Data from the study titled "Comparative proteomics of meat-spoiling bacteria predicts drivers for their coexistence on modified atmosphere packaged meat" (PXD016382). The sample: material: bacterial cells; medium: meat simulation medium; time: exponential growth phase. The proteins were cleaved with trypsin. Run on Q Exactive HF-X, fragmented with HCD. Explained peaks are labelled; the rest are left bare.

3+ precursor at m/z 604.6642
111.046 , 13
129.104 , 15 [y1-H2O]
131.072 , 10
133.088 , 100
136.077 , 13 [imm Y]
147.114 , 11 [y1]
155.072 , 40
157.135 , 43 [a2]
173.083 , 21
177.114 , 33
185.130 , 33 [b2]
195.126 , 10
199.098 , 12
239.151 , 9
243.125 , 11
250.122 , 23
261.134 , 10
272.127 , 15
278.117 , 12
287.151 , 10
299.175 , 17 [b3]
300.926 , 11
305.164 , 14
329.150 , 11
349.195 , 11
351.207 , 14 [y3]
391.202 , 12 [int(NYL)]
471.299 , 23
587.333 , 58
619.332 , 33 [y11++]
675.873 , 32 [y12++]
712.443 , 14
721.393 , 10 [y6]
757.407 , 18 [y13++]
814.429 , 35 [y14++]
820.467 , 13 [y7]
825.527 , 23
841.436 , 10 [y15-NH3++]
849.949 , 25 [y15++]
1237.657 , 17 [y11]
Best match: LANYLSSDKVQELGFK
P(correct): 99%
Also possible: none in contention
Modifications: none
Theoretical neutral mass: 1810.9465 Da
Precursor mass error: +13.4 ppm
Matched intensity: 42%
Cleavages seen: 9 of 15
Protein's organism: Leuconostoc gasicomitatum